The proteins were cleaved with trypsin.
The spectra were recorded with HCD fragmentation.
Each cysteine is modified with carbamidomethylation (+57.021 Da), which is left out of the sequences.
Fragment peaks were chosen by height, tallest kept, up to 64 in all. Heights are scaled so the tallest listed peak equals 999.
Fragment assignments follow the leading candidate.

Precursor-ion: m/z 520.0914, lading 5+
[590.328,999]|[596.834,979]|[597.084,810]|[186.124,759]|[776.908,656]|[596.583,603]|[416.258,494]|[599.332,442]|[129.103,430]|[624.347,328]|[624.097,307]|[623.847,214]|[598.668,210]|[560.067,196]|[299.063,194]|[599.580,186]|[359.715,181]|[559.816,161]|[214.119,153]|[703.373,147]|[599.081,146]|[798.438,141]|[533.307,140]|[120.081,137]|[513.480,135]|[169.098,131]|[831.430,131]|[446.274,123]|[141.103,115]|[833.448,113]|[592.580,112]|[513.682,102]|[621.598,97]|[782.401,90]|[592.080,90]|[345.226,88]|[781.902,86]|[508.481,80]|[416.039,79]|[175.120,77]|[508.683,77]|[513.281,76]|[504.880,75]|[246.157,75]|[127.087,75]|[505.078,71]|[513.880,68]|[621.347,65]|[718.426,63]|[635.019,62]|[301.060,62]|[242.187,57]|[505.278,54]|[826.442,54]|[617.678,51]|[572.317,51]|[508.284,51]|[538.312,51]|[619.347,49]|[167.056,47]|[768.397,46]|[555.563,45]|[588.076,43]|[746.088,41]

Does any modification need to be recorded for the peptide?
Nope.

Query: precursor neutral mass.
The m/z less the proton mass (1.00728), all multiplied by 5, is 2595.421 Da.

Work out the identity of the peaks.
| m/z | ion |
|---|---|
| 590.328 | y6 |
| 186.124 | a2 |
| 416.258 | y8^2 |
| 359.715 | y7^2 |
| 214.119 | b2 |
| 533.307 | y5 |
| 120.081 | Imm-F |
| 446.274 | y4 |
| 345.226 | y3 |
| 175.120 | y1 |
| 246.157 | y2 |
| 718.426 | y7 |
| 572.317 | y6-H2O |
| 619.347 | y11^2 |
| 746.088 | y19^3 |

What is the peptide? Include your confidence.
NVFSHRLSVYRKYDLKGSTVAR
Confidence: 99%

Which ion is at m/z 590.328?
The ion observed at m/z 590.328 is y6. It represents the last 6 residues (GSTVAR), charge 1+.

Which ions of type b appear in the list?
b2.

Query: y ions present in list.
y1, y2, y3, y4, y5, y6, y7, y8, y11 and y19.